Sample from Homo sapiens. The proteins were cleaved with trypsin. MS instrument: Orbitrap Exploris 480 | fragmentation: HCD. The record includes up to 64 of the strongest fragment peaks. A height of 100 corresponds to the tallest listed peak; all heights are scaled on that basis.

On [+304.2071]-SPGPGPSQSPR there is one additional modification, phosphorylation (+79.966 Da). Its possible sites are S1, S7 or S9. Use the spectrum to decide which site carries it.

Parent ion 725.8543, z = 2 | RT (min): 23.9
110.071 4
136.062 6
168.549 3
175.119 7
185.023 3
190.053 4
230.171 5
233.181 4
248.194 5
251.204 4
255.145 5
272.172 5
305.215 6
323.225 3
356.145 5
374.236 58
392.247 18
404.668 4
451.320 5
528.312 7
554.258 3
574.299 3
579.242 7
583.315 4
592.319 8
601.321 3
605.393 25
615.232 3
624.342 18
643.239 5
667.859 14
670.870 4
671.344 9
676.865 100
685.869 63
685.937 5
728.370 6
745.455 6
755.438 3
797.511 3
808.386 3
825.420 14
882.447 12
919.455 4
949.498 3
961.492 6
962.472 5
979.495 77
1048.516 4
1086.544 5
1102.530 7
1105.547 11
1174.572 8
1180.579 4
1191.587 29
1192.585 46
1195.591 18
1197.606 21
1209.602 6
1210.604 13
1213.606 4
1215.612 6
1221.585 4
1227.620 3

The site of modification is S1; the peptide is [+304.2071]-S[+79.9663]PGPGPSQSPR. y8+ at 825.420, y9+ at 882.447 and y10+ at 979.495: consistent with S1, not with S7. Ion(s) y8+ at 825.420, y9+ at 882.447 and y10+ at 979.495: match for S1, no match for S9.

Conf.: 0.99
Fragment ions:
y1+: 175.119
y2-NH3+: 255.145
y2+: 272.172
whole tag: 305.215
b3-H3PO4+: 528.312
int. PGPSQS: 554.258
y5+: 574.299
y6+: 671.344
precursor-H3PO4++: 676.865
y7+: 728.370
y8-NH3+: 808.386
y8+: 825.420
y9+: 882.447
y10-H2O+: 961.492
y10-NH3+: 962.472
y10+: 979.495